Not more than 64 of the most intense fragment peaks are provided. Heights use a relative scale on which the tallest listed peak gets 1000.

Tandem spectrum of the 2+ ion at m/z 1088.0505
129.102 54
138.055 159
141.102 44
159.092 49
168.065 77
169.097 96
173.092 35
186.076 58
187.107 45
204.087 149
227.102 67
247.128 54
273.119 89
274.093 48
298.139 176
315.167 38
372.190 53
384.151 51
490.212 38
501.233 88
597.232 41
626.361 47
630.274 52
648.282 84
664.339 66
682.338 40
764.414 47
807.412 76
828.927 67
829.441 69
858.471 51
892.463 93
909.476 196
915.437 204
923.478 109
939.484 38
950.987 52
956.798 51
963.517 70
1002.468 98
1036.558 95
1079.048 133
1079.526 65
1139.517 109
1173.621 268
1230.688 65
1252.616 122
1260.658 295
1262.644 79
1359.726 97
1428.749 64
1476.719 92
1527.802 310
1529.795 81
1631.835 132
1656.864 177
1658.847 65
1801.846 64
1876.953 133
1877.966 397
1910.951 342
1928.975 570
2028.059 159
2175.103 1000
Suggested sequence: APEPSTVQILHSPAVEGSQVE (prob. 0.99)
PTMs: none
Elemental formula: C94H151N25O34
Calculated mass: 2174.0855 Da
Mass error: +0.4 ppm
Explained intensity: 73%
Bond coverage: 12 of 20
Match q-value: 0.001
Taxon: Homo sapiens
Residues whose order the peaks leave open: A1-P2, P4-V7, Q8-I9, P13-A14, G17-Q19
Fragment ions:
a2 141.102
b2 169.097
int(PE) 227.102
y2 247.128
int(GSQ) 273.119
b3 298.139
int(SQV) 315.167
int(GSQV) 372.190
y5-H2O 501.233
y6-H2O 630.274
y6 648.282
b7-H2O 664.339
b7 682.338
b15²⁺ 764.414
b16²⁺ 828.927
b18-NH3²⁺ 892.463
y9 915.437
b9 923.478
y18²⁺ 939.484
y10 1002.468
b10 1036.558
precursor-H2O²⁺ 1079.048
precursor-NH3²⁺ 1079.526
y11 1139.517
b11 1173.621
y12 1252.616
b12 1260.658
b14 1428.749
y14-NH3 1476.719
b15 1527.802
b16 1656.864
y18 1877.966
b19-H2O 1910.951
b19 1928.975
b20 2028.059
precursor 2175.103

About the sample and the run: Species: Homo sapiens. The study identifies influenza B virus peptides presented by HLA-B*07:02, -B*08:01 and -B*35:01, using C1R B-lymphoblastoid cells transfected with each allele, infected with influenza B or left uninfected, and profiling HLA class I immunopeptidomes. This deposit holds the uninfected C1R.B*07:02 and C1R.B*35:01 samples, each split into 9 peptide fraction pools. Conditions of this sample: strain: C1R.B*07:02; material: B-lymphoblastoid cells; genotype: transfected with HLA-B*07:02; treatment: uninfected; extract: HLA class I peptides immunopurified with W6/32 antibody; fraction: pool 7. Note that the peptides were measured with no protease digestion. The experiment used Q Exactive as its mass spectrometer.